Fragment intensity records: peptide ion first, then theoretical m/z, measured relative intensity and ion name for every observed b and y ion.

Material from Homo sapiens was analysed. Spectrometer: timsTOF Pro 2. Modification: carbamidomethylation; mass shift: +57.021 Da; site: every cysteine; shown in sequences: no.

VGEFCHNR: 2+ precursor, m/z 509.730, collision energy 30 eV
    286.140:17 <b3>
    289.162:12 <y2>
    426.221:58 <y3>
    433.208:2 <b4>
    586.251:100 <y4>
    593.239:4 <b5>
    730.298:8 <b6>
    733.320:52 <y5>
    844.341:7 <b7>
    862.362:25 <y6>
    919.384:57 <y7>

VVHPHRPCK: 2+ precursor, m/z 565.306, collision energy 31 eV
    307.143:29 <y2>
    336.203:99 <b3>
    404.196:36 <y3>
    433.256:57 <b4>
    560.297:38 <y4>
    697.356:56 <y5>
    726.416:22 <b6>
    794.409:100 <y6>
    931.468:45 <y7>

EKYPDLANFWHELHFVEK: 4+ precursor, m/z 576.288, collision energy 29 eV
    258.145:82 <b2>
    276.155:100 <y2>
    330.179:33 <y5 2+>
    375.224:43 <y3>
    409.208:70 <b7 2+>
    421.208:26 <b3>
    451.243:89 <y7 2+>
    519.772:68 <y8 2+>
    522.292:63 <y4>
    539.764:11 <b9 2+>
    612.812:43 <y9 2+>
    632.803:54 <b10 2+>
    633.288:11 <b5>
    659.351:66 <y5>
    686.346:52 <y10 2+>
    743.367:46 <y11 2+>
    746.372:70 <b6>
    772.435:13 <y6>
    817.409:48 <b7>
    892.941:11 <y14 2+>
    901.478:30 <y7>
    964.460:11 <b15 2+>
    1038.537:59 <y8>
    1224.616:13 <y9>

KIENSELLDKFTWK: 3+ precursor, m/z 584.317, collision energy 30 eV
    242.186:100 <b2>
    333.192:60 <y2>
    371.229:49 <b3>
    434.240:25 <y3>
    469.261:46 <y7 2+>
    525.803:61 <y8 2+>
    572.304:12 <b5>
    581.308:36 <y4>
    633.840:38 <y10 2+>
    701.346:76 <b6>
    709.403:44 <y5>
    709.880:80 <b12 2+>
    755.383:89 <y12 2+>
    811.925:87 <y13 2+>
    814.430:26 <b7>
    824.430:53 <y6>
    937.514:75 <y7>
    1042.542:40 <b9>
    1050.598:33 <y8>
    1179.641:27 <y9>
    1266.673:79 <y10>
    1380.716:54 <y11>

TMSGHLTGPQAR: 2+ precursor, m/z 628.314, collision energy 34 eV
    471.267:25 <y4>
    514.208:62 <b5>
    528.289:93 <y5>
    629.337:31 <y6>
    742.421:100 <y7>
    879.480:10 <y8>
    936.501:23 <y9>
    1023.533:36 <y10>

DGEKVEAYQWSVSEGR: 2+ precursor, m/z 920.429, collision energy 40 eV
    448.215:100 <y4>
    529.262:15 <b5>
    634.315:80 <y6>
    658.304:15 <b6>
    729.341:13 <b7>
    820.395:17 <y7>
    1020.463:79 <b9>
    1111.517:15 <y9>
    1311.596:17 <y11>
    1410.665:44 <y12>

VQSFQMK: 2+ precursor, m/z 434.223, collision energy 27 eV
    278.153:31 <y2>
    406.212:29 <y3>
    553.280:24 <y4>
    590.293:22 <b5>
    640.312:100 <y5>
    768.371:43 <y6>

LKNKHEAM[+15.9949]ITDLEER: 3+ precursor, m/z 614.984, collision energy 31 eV
    242.186:33 <b2>
    304.162:27 <y2>
    356.229:4 <b3>
    375.716:17 <b6 2+>
    381.685:8 <y6 2+>
    411.235:17 <b7 2+>
    433.204:30 <y3>
    438.227:16 <y7 2+>
    484.324:15 <b4>
    484.753:42 <b8 2+>
    511.745:10 <y8 2+>
    541.295:16 <b9 2+>
    546.288:67 <y4>
    547.263:19 <y9 2+>
    591.819:10 <b10 2+>
    649.332:22 <b11 2+>
    661.315:56 <y5>
    680.314:31 <y11 2+>
    744.362:8 <y12 2+>
    750.426:17 <b6>
    762.363:100 <y6>
    770.395:4 <b13 2+>
    801.383:26 <y13 2+>
    821.463:9 <b7>
    834.917:14 <b14 2+>
    865.431:9 <y14 2+>
    875.447:26 <y7>
    968.498:12 <b8>
    1022.482:18 <y8>
    1081.582:3 <b9>
    1093.519:14 <y9>
    1222.562:5 <y10>
    1359.621:3 <y11>

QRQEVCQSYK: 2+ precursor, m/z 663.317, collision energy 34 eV
    285.167:10 <b2>
    310.176:62 <y2>
    397.208:79 <y3>
    525.267:12 <y4>
    542.268:71 <b4>
    641.337:100 <b5>
    685.297:78 <y5>
    784.366:53 <y6>
    801.367:97 <b6>
    913.408:77 <y7>
    929.426:39 <b7>
    1016.458:46 <b8>
    1041.467:34 <y8>
    1179.521:77 <b9>
    1197.568:25 <y9>

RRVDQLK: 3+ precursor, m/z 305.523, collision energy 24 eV
    157.108:20 <b2 2+>
    206.643:21 <b3 2+>
    260.197:29 <y2>
    264.156:100 <b4 2+>
    313.210:20 <b2>
    328.185:42 <b5 2+>
    384.727:9 <b6 2+>
    388.255:19 <y3>
    412.278:20 <b3>
    503.282:3 <y4>
    527.305:43 <b4>
    655.363:6 <b5>

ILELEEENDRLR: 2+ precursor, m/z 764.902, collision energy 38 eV
    288.203:91 <y2>
    356.218:72 <b3>
    444.304:74 <y3>
    598.345:100 <b5>
    931.459:67 <y7>
    1085.500:57 <b9>
    1173.586:33 <y9>
    1302.628:13 <y10>
    1354.685:47 <b11>
    1415.713:29 <y11>